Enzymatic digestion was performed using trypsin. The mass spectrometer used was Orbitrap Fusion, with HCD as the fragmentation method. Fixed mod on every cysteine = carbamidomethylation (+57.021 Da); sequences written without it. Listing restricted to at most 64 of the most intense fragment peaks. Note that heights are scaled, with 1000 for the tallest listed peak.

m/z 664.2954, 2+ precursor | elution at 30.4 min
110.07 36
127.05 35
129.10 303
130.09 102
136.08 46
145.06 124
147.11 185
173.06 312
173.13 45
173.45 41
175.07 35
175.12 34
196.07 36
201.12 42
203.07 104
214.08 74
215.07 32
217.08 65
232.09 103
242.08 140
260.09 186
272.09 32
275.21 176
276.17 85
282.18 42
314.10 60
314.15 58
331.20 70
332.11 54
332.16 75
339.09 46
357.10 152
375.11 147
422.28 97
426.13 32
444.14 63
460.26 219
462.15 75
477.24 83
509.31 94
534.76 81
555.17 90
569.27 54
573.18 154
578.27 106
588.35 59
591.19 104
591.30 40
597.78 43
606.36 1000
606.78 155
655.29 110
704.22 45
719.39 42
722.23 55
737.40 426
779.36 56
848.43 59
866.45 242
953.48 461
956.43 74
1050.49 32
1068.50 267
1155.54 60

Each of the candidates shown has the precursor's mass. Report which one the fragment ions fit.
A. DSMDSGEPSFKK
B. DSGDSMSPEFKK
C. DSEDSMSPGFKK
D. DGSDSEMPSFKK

It is D, DGSDSEMPSFKK. Matching b and y ions: 8 for A, 13 for B, 6 for C and 20 for D.

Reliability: very strong
Labelled peaks:
| m/z | ion |
|---|---|
| 129.10 | y1-H2O |
| 130.09 | y1-NH3 |
| 145.06 | a2 |
| 147.11 | y1 |
| 173.06 | b2 |
| 175.07 | internal SD-CO |
| 203.07 | internal SD |
| 217.08 | internal SE |
| 232.09 | a3 |
| 242.08 | b3-H2O |
| 260.09 | b3 |
| 275.21 | y2 |
| 276.17 | internal FK |
| 314.10 | internal DSE-H2O |
| 314.15 | internal PSF-H2O |
| 332.11 | internal DSE |
| 332.16 | internal PSF |
| 357.10 | b4-H2O |
| 375.11 | b4 |
| 422.28 | y3 |
| 444.14 | b5-H2O |
| 460.26 | internal PSFK |
| 462.15 | b5 |
| 477.24 | y8(2+) |
| 509.31 | y4 |
| 534.76 | y9(2+) |
| 569.27 | y10-H2O(2+) |
| 573.18 | b6-H2O |
| 578.27 | y10(2+) |
| 588.35 | y5-H2O |
| 591.19 | b6 |
| 597.78 | y11-H2O(2+) |
| 606.36 | y5 |
| 606.78 | y11(2+) |
| 655.29 | parent-H2O(2+) |
| 704.22 | b7-H2O |
| 719.39 | y6-H2O |
| 722.23 | b7 |
| 737.40 | y6 |
| 848.43 | y7-H2O |
| 866.45 | y7 |
| 953.48 | y8 |
| 1050.49 | y9-H2O |
| 1068.50 | y9 |
| 1155.54 | y10 |